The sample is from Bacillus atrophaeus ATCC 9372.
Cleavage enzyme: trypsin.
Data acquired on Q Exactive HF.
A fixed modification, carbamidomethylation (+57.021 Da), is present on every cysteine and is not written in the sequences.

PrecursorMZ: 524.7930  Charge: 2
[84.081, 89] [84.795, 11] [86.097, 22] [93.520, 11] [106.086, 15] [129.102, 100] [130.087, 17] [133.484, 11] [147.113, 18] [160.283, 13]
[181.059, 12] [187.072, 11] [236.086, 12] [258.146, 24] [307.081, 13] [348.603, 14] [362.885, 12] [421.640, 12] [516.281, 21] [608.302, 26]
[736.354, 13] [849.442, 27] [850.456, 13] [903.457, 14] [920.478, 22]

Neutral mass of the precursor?
1047.571 Da, the result of (m/z minus 1.00728) times 2.

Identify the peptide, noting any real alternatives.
{"KALQFGEQK": "almost certain, 99%"}

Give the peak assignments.
y_1-H2O+: 129.102
immonium K-NH3: 84.081
y_7+: 849.442
y_5+: 608.302
y_2-NH3+: 258.146
y_8+: 920.478
immonium L/I: 86.097
precursor-NH3++: 516.281
y_1+: 147.113
y_1-NH3+: 130.087
y_8-NH3+: 903.457
y_6+: 736.354

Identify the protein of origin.
Glyoxalase/bleomycin resistance protein/dioxygenase (BATR1942_04025, A0ABM5LV75), residues 39 to 47.

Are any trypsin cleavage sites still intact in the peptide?
1, namely after K1.

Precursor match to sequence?
That is an error of +0.1 ppm, since the calculated m/z is 524.7929.

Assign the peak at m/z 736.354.
The identity of the m/z 736.354 peak is y_6+: the last 6 residues (QFGEQK), charge 1+.